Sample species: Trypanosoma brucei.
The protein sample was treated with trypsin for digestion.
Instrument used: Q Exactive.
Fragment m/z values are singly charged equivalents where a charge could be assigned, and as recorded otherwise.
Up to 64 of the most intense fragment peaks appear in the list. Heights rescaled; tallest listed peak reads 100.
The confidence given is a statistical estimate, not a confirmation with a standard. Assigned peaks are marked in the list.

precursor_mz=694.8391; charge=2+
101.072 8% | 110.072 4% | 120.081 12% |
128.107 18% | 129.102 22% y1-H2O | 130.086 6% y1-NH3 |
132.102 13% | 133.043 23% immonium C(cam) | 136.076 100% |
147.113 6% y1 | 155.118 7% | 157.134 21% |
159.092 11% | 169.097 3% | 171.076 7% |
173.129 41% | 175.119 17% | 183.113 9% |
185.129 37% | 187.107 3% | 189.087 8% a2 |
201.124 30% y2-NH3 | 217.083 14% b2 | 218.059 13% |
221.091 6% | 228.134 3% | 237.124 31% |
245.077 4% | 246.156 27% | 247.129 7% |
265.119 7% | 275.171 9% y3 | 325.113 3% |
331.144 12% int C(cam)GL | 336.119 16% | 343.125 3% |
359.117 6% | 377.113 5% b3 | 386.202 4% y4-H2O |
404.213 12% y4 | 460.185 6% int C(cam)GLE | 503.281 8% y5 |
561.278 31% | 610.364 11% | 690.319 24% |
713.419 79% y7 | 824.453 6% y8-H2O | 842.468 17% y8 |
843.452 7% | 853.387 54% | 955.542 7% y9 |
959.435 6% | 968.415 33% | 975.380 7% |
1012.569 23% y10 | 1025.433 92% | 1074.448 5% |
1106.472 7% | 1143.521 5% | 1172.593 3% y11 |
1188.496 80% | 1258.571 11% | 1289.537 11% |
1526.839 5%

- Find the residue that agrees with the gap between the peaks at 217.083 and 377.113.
  The observed gap, 160.030, agrees with the residue mass of cysteine (C) with carbamidomethylation, 160.031.

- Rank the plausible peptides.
  TDC(cam)GLEPLVEGAK (prob. 99%)